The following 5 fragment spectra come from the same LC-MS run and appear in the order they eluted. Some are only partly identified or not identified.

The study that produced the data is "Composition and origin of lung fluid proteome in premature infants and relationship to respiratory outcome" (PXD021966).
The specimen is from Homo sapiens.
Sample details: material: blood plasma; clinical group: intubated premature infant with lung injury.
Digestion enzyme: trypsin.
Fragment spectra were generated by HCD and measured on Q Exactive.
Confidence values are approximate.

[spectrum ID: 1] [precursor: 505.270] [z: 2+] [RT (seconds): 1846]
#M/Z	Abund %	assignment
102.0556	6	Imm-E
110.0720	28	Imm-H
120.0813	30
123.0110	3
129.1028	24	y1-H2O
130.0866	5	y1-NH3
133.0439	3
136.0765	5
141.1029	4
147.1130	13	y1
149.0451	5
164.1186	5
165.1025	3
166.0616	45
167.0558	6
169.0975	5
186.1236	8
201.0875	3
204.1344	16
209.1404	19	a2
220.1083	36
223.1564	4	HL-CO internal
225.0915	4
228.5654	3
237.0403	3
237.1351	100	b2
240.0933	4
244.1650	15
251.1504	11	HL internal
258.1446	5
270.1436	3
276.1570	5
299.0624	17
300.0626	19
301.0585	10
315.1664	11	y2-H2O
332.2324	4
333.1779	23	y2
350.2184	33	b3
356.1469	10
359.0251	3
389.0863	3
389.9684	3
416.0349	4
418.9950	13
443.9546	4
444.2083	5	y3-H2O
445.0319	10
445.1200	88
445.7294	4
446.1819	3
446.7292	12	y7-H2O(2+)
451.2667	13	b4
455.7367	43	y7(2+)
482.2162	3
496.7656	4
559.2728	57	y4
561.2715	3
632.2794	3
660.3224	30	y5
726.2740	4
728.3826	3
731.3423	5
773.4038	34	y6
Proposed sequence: VHLTPEE(cam)K
Confidence: toss-up, 50%
Competing matches: VHLTPE(cam)EK [long shot, 20%]; something else [long shot, 30%]

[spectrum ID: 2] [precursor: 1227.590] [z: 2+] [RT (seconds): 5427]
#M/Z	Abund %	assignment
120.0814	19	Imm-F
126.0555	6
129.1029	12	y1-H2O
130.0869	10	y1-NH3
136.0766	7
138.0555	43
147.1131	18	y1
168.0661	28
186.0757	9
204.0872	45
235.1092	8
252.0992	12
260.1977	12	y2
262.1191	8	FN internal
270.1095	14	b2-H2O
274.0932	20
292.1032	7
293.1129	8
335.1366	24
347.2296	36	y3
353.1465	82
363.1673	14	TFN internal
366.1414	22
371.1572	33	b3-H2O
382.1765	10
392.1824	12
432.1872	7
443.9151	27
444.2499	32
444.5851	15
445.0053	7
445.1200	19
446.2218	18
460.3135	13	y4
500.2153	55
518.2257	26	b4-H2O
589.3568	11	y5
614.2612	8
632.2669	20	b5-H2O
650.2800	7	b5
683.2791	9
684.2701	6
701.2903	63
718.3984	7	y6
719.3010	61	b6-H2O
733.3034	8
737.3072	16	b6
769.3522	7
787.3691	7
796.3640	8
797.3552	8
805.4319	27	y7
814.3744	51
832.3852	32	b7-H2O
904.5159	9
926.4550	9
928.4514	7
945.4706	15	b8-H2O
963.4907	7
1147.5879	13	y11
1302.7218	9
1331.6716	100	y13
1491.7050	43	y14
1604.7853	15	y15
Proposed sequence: (cam)-ETTFNSLLC(cam)PSGGEVSEELSLK
Confidence: toss-up, 45%
Competing matches: E(cam)TTFNSLLC(cam)PSGGEVSEELSLK [long shot, 25%]; something else [long shot, 30%]

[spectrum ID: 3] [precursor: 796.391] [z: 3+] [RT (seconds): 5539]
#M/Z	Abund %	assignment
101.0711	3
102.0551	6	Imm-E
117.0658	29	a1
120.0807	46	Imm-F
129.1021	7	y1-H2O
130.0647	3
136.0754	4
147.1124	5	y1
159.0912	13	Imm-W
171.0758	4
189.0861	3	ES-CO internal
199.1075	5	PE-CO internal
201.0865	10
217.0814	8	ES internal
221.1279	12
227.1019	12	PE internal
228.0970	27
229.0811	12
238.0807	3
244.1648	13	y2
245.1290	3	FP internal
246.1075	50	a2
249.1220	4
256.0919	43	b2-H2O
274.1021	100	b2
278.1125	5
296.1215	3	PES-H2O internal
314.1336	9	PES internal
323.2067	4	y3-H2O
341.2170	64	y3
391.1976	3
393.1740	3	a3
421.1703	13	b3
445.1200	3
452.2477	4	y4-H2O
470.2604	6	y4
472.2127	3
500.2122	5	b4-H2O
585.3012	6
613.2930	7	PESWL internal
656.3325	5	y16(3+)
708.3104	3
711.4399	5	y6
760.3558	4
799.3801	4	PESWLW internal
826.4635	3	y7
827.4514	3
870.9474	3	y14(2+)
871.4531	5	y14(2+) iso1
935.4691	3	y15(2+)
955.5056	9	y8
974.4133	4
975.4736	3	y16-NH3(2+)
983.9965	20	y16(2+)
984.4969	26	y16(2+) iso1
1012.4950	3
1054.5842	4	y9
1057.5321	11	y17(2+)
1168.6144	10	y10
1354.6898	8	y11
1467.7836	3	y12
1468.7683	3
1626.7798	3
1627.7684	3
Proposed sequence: (cam)-SEFPESWLWNVEDLKEPPK
Confidence: likely, 70%
Competing matches: something else [long shot, 30%]

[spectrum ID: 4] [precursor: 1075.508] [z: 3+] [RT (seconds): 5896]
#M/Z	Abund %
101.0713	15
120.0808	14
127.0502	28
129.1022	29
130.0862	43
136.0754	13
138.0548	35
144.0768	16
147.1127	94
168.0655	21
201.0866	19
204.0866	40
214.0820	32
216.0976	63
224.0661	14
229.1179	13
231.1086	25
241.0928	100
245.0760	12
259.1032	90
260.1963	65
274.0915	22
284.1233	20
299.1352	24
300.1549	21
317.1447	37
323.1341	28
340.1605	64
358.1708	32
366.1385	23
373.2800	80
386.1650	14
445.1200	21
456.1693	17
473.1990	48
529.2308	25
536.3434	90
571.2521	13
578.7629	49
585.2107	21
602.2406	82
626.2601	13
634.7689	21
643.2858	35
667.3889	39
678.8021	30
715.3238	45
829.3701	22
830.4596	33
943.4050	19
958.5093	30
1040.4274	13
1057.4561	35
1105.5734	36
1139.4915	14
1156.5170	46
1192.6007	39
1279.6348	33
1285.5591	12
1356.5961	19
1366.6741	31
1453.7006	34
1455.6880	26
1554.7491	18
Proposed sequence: no peptide assigned

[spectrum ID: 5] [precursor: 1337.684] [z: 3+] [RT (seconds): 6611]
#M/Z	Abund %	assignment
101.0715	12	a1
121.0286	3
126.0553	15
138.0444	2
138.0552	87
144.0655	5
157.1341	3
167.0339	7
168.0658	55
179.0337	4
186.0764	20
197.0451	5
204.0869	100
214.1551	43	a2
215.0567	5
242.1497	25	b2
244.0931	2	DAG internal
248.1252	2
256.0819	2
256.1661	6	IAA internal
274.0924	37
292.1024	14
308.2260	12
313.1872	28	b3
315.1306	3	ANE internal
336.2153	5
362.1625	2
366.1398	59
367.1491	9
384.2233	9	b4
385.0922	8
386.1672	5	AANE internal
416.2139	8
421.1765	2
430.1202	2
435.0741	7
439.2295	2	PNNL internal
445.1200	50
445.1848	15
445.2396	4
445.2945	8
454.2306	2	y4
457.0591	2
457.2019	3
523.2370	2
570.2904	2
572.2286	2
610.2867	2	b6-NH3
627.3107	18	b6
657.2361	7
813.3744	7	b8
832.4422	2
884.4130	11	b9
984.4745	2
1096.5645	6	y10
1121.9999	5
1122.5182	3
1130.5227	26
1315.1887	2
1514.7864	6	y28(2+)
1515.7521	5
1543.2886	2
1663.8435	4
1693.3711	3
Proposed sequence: (cam)-AIAANEADAVTLDAGLVYDAYLAPNNLKPVVAEFYGSK
Confidence: long shot, 35%
Competing matches: something else [likely, 65%]